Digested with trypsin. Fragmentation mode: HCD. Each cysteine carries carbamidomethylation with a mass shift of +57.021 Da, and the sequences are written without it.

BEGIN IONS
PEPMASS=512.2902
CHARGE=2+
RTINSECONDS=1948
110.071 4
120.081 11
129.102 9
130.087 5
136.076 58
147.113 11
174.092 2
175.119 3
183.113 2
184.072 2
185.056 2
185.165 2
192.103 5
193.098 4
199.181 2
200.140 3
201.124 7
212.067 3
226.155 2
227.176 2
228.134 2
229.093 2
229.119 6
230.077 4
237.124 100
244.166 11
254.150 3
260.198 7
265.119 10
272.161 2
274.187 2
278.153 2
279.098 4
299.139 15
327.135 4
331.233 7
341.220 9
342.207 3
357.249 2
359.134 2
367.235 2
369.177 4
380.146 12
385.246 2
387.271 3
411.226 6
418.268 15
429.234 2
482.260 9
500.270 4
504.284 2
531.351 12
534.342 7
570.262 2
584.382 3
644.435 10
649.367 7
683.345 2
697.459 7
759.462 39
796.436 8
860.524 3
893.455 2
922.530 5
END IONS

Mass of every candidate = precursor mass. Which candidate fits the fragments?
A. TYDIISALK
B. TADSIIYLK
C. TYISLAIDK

A, that is, TYDIISALK.

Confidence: 99%
Peak labels: 129.102 -> y1-18 | 130.087 -> y1-17 | 136.076 -> imm Y | 147.113 -> y1 | 199.181 -> II-28 internal | 201.124 -> y4-17(2+) | 227.176 -> II internal | 229.119 -> DI internal | 237.124 -> a2 | 254.150 -> ISA-18 internal | 260.198 -> y2 | 265.119 -> b2 | 272.161 -> ISA internal | 279.098 -> YD internal | 331.233 -> y3 | 380.146 -> b3 | 385.246 -> IISA internal | 418.268 -> y4 | 429.234 -> DIIS internal | 531.351 -> y5 | 644.435 -> y6 | 759.462 -> y7 | 922.530 -> y8
Likely interfering peptide: NNFDFLVR (2+, m/z 512.77): 175.119 -> y1 | 229.093 -> b2 | 274.187 -> y2 | 387.271 -> y3 | 534.342 -> y4 | 649.367 -> y5 | 796.436 -> y6